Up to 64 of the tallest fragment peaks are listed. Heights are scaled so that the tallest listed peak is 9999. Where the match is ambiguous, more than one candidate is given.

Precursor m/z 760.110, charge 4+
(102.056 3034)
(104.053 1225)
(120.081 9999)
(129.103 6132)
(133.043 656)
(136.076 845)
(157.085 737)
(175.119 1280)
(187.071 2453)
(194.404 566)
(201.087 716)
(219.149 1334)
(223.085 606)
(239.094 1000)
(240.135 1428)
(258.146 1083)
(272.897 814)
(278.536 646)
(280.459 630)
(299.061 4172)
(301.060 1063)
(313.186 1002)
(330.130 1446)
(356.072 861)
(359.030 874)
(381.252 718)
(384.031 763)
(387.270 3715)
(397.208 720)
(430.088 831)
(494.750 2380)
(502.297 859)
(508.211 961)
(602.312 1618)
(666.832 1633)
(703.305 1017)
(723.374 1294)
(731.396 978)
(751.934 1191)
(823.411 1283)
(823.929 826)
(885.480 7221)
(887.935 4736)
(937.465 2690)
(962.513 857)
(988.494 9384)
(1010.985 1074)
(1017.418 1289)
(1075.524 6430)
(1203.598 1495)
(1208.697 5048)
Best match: MNKEAEGEQFVEEALEKSPC(cam)QTDVLR
Conf.: confident
Mods: carbamidomethylation on C20
Molecular formula: C127H205N35O47S2
Theoretical neutral mass: 3036.4169 Da
Intensity explained: 63%
Backbone bonds with an ion: 14 of 25
Protein: Interferon-induced protein with tetratricopeptide repeats 3 (IFIT3, O14879)
Measured neutral mass: 3036.411 Da
Annotated peaks: 120.081 = Imm-F, 988.494 = y8, 1075.524 = y9, 887.935 = y15²⁺, 387.270 = y3, 102.056 = Imm-E, 937.465 = y16²⁺, 187.071 = internal EG, 494.750 = y8²⁺, 666.832 = y11²⁺, 602.312 = y10²⁺, 1203.598 = y10, 330.130 = internal EAE, 240.135 = internal KE-H2O, 723.374 = y12²⁺, 1017.418 = b9, 823.411 = y14²⁺, 175.119 = y1, 104.053 = Imm-M, 258.146 = internal KE, 1010.985 = y17²⁺, 703.305 = b6, 313.186 = internal KSP, 731.396 = y6, 502.297 = y4, 201.087 = internal EA, 133.043 = Imm-C(cam)

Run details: Organism of origin: Homo sapiens. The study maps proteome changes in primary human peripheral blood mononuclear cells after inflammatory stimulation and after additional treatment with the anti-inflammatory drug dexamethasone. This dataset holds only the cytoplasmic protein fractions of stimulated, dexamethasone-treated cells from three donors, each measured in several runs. Experimental condition: material: peripheral blood mononuclear cells; treatment: inflammatory stimulation plus dexamethasone; extract: cytoplasmic proteins. The proteins underwent trypsin digestion. MS2 fragmentation method: HCD.